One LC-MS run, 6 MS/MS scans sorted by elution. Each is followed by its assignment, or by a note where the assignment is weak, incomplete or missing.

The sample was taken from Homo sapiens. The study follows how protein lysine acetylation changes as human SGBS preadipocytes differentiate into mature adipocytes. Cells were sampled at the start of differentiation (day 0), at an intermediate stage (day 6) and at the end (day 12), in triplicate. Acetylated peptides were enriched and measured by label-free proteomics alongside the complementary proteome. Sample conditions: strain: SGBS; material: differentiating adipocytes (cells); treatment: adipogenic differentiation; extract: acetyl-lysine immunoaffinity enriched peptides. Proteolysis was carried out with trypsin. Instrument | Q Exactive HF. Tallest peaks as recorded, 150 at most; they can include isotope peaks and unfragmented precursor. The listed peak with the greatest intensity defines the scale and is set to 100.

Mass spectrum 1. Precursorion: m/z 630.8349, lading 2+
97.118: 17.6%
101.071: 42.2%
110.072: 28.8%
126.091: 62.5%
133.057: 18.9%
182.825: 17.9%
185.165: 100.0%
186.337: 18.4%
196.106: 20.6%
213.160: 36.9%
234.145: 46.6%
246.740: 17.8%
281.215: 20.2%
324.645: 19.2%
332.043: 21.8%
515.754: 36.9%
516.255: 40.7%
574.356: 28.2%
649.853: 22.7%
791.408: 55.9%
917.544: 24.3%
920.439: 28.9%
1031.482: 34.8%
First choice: VLQEGC[+57.0215]GK[+42.0106]ISK 98%
Modified residues: carbamidomethylation on C6 and acetylation on K8 | Calculated monoisotopic mass: 1259.6544 Da | Backbone bonds with an ion: 4 of 10 | Organism: Homo sapiens | Observed mass: 1259.655 Da | Order not shown by the fragments: V1-L2, Q3-E4, G5-C6, G7-I9, S10-K11
Explained peaks:
  185.165 a(2)
  126.091 K(ac)-NH3 immonium
  791.408 y(7)
  234.145 y(2)
  101.071 Q immonium
  516.255 y(9)-H2O++ isotope
  213.160 b(2)
  515.754 y(9)-H2O++
  1031.482 y(9)-NH3
  574.356 y(5)

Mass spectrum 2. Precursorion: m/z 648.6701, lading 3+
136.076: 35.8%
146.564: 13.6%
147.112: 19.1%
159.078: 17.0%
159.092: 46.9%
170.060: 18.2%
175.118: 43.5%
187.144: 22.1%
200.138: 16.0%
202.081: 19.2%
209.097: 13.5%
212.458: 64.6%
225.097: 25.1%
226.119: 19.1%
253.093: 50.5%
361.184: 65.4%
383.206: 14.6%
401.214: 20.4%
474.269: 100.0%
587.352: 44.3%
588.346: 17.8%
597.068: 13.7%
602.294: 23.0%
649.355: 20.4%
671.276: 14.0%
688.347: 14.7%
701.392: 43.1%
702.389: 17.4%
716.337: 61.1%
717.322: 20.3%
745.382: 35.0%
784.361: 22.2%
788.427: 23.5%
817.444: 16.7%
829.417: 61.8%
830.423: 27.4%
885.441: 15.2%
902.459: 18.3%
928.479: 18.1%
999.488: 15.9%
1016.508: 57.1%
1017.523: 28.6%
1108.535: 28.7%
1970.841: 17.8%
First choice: TLSHYNIVNNSNILGER 99%
Modified residues: none | Calculated monoisotopic mass: 1942.9861 Da | Backbone bonds with an ion: 11 of 16 | Organism: Homo sapiens | Observed mass: 1942.988 Da | Order not shown by the fragments: T1-Y5, G15-E16
Explained peaks:
  474.269 y(4)
  361.184 y(3)
  829.417 b(7)
  716.337 b(6)
  1016.508 y(9)
  587.352 y(5)
  175.118 y(1)
  701.392 y(6)
  136.076 Y immonium
  830.423 b(7) isotope
  225.097 internal-SH
  788.427 y(7)
  602.294 b(5)
  187.144 a(2)
  202.081 internal-NS
  902.459 y(8)
  928.479 b(8)
  702.389 y(6) isotope
  999.488 y(9)-NH3
  885.441 b(16)++

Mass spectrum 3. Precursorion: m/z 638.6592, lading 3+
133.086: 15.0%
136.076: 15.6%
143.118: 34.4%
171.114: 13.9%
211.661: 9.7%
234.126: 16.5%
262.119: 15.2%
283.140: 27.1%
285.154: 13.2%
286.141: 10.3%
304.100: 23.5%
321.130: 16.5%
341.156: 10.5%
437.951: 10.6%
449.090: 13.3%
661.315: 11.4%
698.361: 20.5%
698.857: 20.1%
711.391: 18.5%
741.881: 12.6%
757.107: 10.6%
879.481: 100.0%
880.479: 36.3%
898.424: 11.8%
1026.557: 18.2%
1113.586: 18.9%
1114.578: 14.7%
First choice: GLNFSPGQSFPASQAHLR 90%
Modified residues: none | Calculated monoisotopic mass: 1912.9544 Da | Backbone bonds with an ion: 8 of 17 | Organism: Bos taurus | Observed mass: 1912.956 Da | Order not shown by the fragments: G1-L2, P6-Q8, P11-A12, S13-R18
Explained peaks:
  879.481 y(8)
  880.479 y(8) isotope
  143.118 a(2)
  283.140 internal-PGQ
  698.361 y(13)++
  698.857 y(13)++ isotope
  1113.586 y(10)
  711.391 y(6)
  1026.557 y(9)
  234.126 internal-NF-CO
  262.119 internal-NF
  171.114 b(2)
  285.154 b(3)
  741.881 y(14)++

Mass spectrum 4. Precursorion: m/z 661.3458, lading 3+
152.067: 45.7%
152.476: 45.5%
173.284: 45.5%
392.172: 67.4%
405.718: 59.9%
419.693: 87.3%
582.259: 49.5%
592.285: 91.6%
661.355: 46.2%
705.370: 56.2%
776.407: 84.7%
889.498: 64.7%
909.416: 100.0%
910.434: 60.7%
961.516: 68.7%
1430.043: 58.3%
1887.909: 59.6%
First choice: HSGSGGVGQAAIAIALSLGC[+57.0215]R 90%
Modified residues: carbamidomethylation on C20 | Calculated monoisotopic mass: 1981.0163 Da | Backbone bonds with an ion: 8 of 20 | Organism: Homo sapiens | Observed mass: 1981.016 Da | Order not shown by the fragments: H1-V7, G8-A10, I12-A13, S17-L18, G19-R21
Explained peaks:
  909.416 b(11)
  592.285 y(5)
  419.693 b(10)++
  776.407 y(7)
  392.172 y(3)
  889.498 y(8)
  705.370 y(6)
  582.259 b(7)

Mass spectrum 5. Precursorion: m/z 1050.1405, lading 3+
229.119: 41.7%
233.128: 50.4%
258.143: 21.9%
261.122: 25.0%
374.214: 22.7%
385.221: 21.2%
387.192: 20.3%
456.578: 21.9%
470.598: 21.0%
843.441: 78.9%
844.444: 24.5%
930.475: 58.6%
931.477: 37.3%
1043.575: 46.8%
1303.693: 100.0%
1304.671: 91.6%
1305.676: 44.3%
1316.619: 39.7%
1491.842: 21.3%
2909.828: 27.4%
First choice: DIYYN[+0.9840]NMEEVC[+57.0215]GGEK[+42.0106]PYLSPDILEEK 30% / DIYYNN[+0.9840]MEEVC[+57.0215]GGEK[+42.0106]PYLSPDILEEK 25%
Observed mass: 3147.400 Da
Explained peaks (top candidate):
  1303.693 y(11)
  843.441 y(7)
  930.475 y(8)
  233.128 internal-PY-CO
  1043.575 y(9)
  229.119 b(2)
  931.477 y(8) isotope
  261.122 internal-PY
  844.444 y(7) isotope
  258.143 y(2)-H2O
  387.192 y(3)-H2O

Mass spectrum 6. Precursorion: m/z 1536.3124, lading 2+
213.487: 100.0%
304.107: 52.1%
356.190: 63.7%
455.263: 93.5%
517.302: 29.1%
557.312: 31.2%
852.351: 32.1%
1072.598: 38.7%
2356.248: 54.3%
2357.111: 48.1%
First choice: LNQVIFPVSYNDKFYK[+42.0106]DVLEVGELAK with an M+1 precursor 40% / LNQVIFPVSYNDK[+42.0106]FYKDVLEVGELAK with an M+1 precursor 15%
The site of the modification is ambiguous.
Observed mass: 3070.610 Da (M+1 peak)
Explained peaks (top candidate):
  455.263 b(4)
  356.190 b(3)
  2356.248 y(20)
  1072.598 y(10)
  517.302 y(5)